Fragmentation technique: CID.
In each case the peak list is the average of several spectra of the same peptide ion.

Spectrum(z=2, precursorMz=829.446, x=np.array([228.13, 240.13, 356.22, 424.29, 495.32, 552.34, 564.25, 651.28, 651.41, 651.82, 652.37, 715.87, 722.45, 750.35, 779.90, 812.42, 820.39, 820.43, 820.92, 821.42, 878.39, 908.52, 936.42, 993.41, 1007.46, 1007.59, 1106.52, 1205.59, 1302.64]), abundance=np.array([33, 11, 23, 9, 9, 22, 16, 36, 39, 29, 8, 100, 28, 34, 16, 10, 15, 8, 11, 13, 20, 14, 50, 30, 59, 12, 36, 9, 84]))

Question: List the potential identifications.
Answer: {"VQKPVVAWVSGTC[Carbamidomethyl]AR": "99%"}

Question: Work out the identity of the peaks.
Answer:
228.13: b2
356.22: b3
424.29: int KPVV
552.34: b5
564.25: y5
651.28: y6
651.41: b6
651.82: y12^2
652.37: int PVVAWV
715.87: y13^2
722.45: b7
750.35: y7
779.90: y14^2
820.43: p-H2O^2
820.92: p-NH3^2
821.42: p-NH3^2 iso1
908.52: b8
936.42: y8
1007.46: y9
1007.59: b9
1106.52: y10
1205.59: y11
1302.64: y12

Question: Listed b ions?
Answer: b2, b3, b5, b6, b7, b8 and b9.

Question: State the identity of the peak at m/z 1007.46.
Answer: m/z 1007.46 corresponds to y9, i.e. the last 9 residues (AWVSGTCAR), charge 1+.